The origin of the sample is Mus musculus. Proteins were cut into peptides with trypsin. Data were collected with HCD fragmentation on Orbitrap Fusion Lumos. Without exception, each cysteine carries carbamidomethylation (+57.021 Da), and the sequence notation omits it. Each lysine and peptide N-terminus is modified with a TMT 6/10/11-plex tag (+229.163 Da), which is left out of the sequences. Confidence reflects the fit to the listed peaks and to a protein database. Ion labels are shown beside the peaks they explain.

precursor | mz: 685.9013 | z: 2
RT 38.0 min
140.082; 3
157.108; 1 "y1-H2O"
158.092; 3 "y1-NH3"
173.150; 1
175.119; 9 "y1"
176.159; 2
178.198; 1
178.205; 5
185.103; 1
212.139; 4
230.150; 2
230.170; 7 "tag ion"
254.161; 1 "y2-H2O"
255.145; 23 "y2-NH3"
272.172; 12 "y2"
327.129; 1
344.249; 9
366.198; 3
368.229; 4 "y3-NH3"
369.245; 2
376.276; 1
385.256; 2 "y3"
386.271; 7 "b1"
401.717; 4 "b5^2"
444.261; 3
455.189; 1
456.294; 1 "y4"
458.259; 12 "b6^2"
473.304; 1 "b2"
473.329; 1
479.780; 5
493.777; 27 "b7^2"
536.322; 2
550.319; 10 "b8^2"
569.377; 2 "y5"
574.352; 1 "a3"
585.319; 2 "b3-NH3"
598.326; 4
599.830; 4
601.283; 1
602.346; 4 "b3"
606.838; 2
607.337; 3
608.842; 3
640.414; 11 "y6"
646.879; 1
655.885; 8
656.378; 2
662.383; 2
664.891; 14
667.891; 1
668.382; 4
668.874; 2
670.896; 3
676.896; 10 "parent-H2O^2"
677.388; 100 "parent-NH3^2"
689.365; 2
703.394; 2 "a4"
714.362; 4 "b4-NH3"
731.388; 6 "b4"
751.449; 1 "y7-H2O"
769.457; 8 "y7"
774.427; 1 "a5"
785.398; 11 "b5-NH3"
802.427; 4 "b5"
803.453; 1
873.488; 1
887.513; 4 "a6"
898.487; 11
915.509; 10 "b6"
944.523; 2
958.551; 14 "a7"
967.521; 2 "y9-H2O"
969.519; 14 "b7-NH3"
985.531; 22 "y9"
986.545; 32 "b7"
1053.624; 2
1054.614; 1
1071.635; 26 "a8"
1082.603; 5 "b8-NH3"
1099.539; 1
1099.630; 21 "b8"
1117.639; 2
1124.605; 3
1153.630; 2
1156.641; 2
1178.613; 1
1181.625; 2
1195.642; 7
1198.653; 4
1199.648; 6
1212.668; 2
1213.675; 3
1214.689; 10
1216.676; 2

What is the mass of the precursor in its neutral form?
1369.788 Da [(m/z − 1.00728) × 2].

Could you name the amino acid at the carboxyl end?
Arginine (R)

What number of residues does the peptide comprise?
Residues: 10.

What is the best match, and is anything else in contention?
RSEEALALPR - almost certain, 99%

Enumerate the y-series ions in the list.
y1, y2, y3, y4, y5, y6, y7 and y9.